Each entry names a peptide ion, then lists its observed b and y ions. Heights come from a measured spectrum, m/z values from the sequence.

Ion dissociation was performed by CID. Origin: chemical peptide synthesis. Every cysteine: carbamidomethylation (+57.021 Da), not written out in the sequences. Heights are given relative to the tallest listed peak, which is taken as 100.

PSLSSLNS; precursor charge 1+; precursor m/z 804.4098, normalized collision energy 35
298.1761 3 b3
385.2082 11 b4
420.2089 2 y4
472.2402 10 b5
507.2409 8 y5
585.3243 23 b6
620.3250 18 y6
699.3672 100 b7
707.3570 4 y7

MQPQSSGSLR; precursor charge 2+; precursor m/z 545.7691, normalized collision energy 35
260.1064 56 b2
416.2196 100 y8(2+)
432.2565 3 y4
480.2489 2 y9(2+)
485.2177 2 b4
519.2885 3 y5
572.2497 1 b5
606.3206 7 y6
734.3792 2 y7
831.4319 96 y8

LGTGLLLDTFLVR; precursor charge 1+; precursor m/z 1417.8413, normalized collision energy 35
534.3398 3 y4
635.3875 100 y5
750.4145 5 y6
783.4611 2 b8
863.4985 2 y7
884.5088 1 b9
976.5826 2 y8
1031.5771 3 b10
1089.6666 3 y9
1144.6613 2 b11
1146.6881 6 y10
1243.7296 2 b12
1247.7358 9 y11
1304.7573 2 y12

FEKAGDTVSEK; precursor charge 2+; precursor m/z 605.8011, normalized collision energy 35
267.1396 12 b5(2+)
276.1554 20 y2
277.1183 10 b2
363.1874 19 y3
375.1768 2 b7(2+)
403.6982 1 y8(2+)
405.2133 15 b3
462.2558 8 y4
468.2271 2 b9(2+)
476.2504 12 b4
532.2669 5 y10(2+)
533.2719 9 b5
563.3035 65 y5
648.2988 36 b6
678.3304 5 y6
735.3519 39 y7
749.3464 4 b7
806.3890 73 y8
848.4149 18 b8
934.4840 1 y9
935.4469 100 b9
1063.5266 3 y10
1064.4895 28 b10

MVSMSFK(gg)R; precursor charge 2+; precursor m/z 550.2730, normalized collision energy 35
175.1190 3 y1
231.1162 20 b2
318.1482 11 b3
326.1823 1 y4(2+)
391.7025 2 y5(2+)
417.2568 10 y2
435.2185 38 y6(2+)
449.1887 2 b4
484.7527 12 y7(2+)
536.2207 3 b5
564.3253 17 y3
651.3573 42 y4
683.2891 2 b6
782.3978 17 y5
869.4298 100 y6
925.4270 7 b7
968.4982 4 y7

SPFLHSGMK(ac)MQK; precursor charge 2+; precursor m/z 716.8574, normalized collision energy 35
275.1714 1 y2
332.1605 9 b3
406.2119 4 y3
426.2093 7 y7(2+)
445.2445 7 b4
494.7388 15 y8(2+)
514.2551 3 b9(2+)
551.2808 11 y9(2+)
576.3174 5 y4
579.7754 2 b10(2+)
582.3035 10 b5
624.8150 26 y10(2+)
643.8046 3 b11(2+)
669.3355 7 b6
673.3414 7 y11(2+)
707.3578 100 y5
764.3793 15 y6
851.4114 35 y7
857.3975 4 b8
988.4703 75 y8
1027.5029 9 b9
1101.5543 14 y9
1158.5435 7 b10
1248.6228 3 y10
1286.6021 14 b11